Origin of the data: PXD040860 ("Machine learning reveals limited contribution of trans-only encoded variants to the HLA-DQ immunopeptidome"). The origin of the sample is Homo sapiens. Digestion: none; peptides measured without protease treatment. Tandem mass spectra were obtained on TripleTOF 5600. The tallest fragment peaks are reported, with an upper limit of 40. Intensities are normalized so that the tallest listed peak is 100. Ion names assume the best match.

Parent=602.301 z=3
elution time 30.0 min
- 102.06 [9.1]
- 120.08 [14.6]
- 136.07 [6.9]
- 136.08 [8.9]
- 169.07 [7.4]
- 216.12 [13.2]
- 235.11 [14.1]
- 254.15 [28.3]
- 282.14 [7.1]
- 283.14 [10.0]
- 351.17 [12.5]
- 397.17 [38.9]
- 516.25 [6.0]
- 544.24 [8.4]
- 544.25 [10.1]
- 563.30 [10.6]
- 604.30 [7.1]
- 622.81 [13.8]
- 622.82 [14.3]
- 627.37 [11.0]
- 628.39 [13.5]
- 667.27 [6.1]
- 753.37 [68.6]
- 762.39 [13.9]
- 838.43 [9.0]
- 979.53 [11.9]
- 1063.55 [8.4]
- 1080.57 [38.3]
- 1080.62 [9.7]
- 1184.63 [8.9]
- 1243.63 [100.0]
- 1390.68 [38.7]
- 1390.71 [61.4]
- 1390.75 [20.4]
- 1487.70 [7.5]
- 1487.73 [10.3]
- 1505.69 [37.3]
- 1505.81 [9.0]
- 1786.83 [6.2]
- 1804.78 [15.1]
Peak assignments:
979.53  y8
1080.57  y9
1243.63  y10
1390.71  y11
753.37  y12 2+
838.43  y14 2+
762.39  y6-NH3
1063.55  y9-NH3
1487.73  y12-H2O
282.14  b3-H2O
397.17  b4-H2O
544.24  b5-H2O
120.08  immonium F
What it could be:
  EGIDFYTSITRARFE, high
Chemical formula: C81H121N21O26
Calculated monoisotopic mass: 1803.8792 Da
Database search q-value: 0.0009
Order taken from the database: G2-I3, S8-E15